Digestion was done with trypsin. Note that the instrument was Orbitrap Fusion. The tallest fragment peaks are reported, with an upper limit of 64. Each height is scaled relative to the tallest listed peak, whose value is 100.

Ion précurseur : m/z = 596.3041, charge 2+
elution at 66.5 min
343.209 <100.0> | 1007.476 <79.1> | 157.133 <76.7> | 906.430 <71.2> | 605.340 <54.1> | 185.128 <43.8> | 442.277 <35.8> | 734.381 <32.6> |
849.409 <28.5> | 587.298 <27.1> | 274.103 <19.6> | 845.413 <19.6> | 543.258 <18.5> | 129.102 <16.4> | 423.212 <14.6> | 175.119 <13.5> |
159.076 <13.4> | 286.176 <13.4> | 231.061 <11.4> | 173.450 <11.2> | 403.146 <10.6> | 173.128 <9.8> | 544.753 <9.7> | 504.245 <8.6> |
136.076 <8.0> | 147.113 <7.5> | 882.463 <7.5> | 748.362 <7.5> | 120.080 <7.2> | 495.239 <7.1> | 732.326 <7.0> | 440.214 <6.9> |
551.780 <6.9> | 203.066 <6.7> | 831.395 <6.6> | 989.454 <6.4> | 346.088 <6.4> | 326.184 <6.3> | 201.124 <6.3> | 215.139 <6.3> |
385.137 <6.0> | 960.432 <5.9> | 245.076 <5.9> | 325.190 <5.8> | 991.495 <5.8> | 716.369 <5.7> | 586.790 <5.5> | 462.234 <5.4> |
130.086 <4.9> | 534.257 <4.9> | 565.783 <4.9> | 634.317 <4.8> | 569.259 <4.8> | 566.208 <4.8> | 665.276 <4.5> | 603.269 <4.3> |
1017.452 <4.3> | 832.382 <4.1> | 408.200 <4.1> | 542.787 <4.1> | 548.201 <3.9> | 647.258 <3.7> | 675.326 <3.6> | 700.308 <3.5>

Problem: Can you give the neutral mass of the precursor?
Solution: 1190.594 Da. Working: subtract the proton mass 1.00728 from the m/z, then multiply by 2.

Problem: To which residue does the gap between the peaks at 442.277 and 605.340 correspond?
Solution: A residue mass of 163.063, that of tyrosine (Y), matches the observed gap of 163.063.

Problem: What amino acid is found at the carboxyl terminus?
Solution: Arginine (R)

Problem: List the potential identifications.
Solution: ALTGDEYVPAR 99%

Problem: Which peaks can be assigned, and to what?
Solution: 136.076 = Imm-Y | 157.133 = a2 | 159.076 = internal TG | 175.119 = y1 | 185.128 = b2 | 215.139 = internal LT | 245.076 = internal DE | 274.103 = internal TGD | 286.176 = b3 | 325.190 = b4-H2O | 326.184 = y3-NH3 | 343.209 = y3 | 403.146 = internal TGDE | 440.214 = b5-H2O | 442.277 = y4 | 495.239 = y9-H2O^2+ | 504.245 = y9^2+ | 551.780 = y10-H2O^2+ | 569.259 = b6-H2O | 587.298 = precursor-H2O^2+ | 605.340 = y5 | 716.369 = y6-H2O | 732.326 = b7-H2O | 734.381 = y6 | 831.395 = b8-H2O | 832.382 = y7-NH3 | 906.430 = y8 | 1007.476 = y9

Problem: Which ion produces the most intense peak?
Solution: It is y3 at m/z 343.209: the last 3 residues (PAR), charge 1+.

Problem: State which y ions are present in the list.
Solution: y1, y3, y4, y5, y6, y8 and y9.